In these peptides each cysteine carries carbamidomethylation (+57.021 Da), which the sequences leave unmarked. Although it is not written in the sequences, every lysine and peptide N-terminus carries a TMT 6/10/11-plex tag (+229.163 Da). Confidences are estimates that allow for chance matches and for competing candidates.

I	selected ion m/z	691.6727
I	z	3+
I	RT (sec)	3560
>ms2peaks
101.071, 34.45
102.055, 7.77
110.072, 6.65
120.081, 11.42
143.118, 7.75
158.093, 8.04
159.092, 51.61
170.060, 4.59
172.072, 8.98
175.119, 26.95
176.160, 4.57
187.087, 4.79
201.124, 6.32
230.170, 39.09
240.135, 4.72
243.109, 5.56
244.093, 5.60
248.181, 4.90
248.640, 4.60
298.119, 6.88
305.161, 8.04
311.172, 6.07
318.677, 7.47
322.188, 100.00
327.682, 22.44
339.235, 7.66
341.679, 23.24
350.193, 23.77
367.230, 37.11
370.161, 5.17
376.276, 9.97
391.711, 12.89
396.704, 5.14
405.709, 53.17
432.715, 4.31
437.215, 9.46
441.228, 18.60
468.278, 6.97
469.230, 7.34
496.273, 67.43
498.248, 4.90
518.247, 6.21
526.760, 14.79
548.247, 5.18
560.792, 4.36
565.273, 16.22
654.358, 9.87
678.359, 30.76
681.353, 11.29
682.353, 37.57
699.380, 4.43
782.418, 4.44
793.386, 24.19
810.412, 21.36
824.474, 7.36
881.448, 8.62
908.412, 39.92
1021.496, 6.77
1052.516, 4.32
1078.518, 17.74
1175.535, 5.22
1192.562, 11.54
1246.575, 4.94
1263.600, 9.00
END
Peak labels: y1 +R 175.12 | y2 +F 322.19 | y3 +D 437.22 | y4 +Q 565.27 | y5 +I 678.36 | y6 +D 793.39 | y7 +D 908.41 | y8 +L 1021.50 | y9 +G 1078.52 | y10 +N 1192.56 | y11 +A 1263.60 | b1 +H 367.23 | b2 +E 496.27 | b2²⁺ 248.64 | b3 +W 682.35 | b3²⁺ 341.68 | b4 +Q 810.41 | b4²⁺ 405.71 | b5 +A 881.45 | b5²⁺ 441.23 | b6²⁺ +N 498.25 | b7 +G 1052.52 | b7²⁺ 526.76 | y1-NH3 158.09 | y2-NH3 305.16 | y4-NH3 548.25 | y10-NH3 1175.54 | y11-NH3 1246.58 | b4-H2O²⁺ 396.70 | b5-NH3²⁺ 432.72 | b7-NH3²⁺ 518.25 | a1 339.24 | a2 468.28 | a3 654.36 | a4 782.42 | int. NG 172.07 | int. ANG 243.11 | int. QD 244.09 | imm. Q 101.07 | imm. E 102.06 | imm. H 110.07 | imm. F 120.08 | imm. W 159.09 | cleaved tag 230.17
Call: HEWQANGLDDIQDFR
Posterior probability: 99%
Formula: C88[13C]4H134N25[15N]O29; Theoretical neutral mass: 2071.9915 Da; Mass error: +2.3 ppm; Backbone bonds with an ion: 14 of 14; Protein: Cofilin 1 (CFL2, A0A669DCD8); Organism: Oreochromis niloticus; Measured neutral mass: 2071.996 Da; Stretches of unproven order: none

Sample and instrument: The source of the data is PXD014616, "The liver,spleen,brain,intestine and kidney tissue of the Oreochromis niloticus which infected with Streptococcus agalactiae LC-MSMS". Derived from Oreochromis niloticus niloticus. Sample conditions: fraction: 5. The digesting enzyme was trypsin. Instrument used: Q Exactive. Fragmentation used: HCD.